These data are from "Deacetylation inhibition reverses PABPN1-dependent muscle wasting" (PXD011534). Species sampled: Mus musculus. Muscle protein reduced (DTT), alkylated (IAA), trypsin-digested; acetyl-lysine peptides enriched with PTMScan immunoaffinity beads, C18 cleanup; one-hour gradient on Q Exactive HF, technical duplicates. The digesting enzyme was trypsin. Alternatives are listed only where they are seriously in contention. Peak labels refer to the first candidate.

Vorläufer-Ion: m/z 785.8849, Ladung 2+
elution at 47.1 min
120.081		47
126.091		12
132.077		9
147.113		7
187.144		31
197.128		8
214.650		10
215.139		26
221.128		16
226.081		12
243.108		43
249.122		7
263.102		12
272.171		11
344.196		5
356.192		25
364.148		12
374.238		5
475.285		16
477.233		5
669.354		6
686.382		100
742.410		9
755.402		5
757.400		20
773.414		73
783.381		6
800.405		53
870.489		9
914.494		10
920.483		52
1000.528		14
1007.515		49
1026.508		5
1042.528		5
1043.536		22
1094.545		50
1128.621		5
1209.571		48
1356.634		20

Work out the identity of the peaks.
686.382 y(6); 773.414 y(7); 920.483 y(8); 1094.545 y(10); 1007.515 y(9); 1209.571 y(11); 120.081 F immonium; 187.144 a(2); 215.139 b(2); 1356.634 y(12); 475.285 y(4); 221.128 internal TF-CO; 126.091 K(ac)-NH3 immonium; 364.148 internal TFD; 263.102 internal FD; 197.128 b(2)-H2O; 249.122 internal TF; 147.113 y(1); 669.354 y(6)-NH3; 477.233 b(4); 755.402 y(7)-H2O; 344.196 b(3)-H2O; 374.238 y(3)

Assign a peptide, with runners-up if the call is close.
LTFDSSFSPNTGK[+42.0106]K (0.90)

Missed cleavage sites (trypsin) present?
The peptide contains none.

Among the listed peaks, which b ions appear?
b2 and b4.